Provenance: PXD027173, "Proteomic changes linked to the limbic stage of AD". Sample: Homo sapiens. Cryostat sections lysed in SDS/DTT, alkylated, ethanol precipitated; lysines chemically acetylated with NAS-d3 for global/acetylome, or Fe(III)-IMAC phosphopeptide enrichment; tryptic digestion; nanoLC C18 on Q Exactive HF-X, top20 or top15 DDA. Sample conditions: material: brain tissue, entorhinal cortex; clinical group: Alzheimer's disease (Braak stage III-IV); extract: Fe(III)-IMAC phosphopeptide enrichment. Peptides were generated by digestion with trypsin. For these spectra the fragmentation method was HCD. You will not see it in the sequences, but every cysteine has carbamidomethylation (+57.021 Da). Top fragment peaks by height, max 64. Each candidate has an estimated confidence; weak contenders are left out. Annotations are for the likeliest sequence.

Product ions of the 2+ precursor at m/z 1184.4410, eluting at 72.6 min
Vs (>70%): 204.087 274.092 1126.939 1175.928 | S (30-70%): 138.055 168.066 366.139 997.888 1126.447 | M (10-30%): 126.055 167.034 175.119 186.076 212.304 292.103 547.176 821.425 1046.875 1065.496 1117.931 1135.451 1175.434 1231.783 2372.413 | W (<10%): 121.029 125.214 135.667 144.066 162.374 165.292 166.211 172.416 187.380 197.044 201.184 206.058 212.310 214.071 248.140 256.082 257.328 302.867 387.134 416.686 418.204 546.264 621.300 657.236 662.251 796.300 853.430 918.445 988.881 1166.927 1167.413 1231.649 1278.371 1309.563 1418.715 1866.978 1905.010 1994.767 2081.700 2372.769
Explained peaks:
- y1 +R, 175.119
- y3 +QD, 418.204
- y4 +Q, 546.264
- y6 +FK, 821.425
- y8 +ED, 1065.496
- y10 +ED, 1309.563
- y12++ +S[Phospho]D, 796.300
- y16++, 1046.875
- y7-H2O, 918.445
- y16-H3PO4, 1994.767
- y16-H3PO4++, 997.888
- a2, 248.140
- precursor-H3PO4++, 1135.451
- precursor-H2O++, 1175.434
- precursor-NH3++, 1175.928
- internal PEC, 387.134
Interpretation: QFPECDS[Phospho]DEDEDFKQQDR
Estimated probability: 99%
Modifications: phosphorylation on S7 | Calculated monoisotopic mass: 2366.8635 Da | Error: +1.7 ppm | Share of listed intensity explained: 27% | Backbone bonds with an ion: 8 of 17 | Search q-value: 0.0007 | Taxon: Homo sapiens | Specificity: one end was not made by the enzyme | Order not fixed by the main ion series: Q1-F2, P3-D6, S7-D8, E9-D10, E11-D12, F13-K14, Q16-D17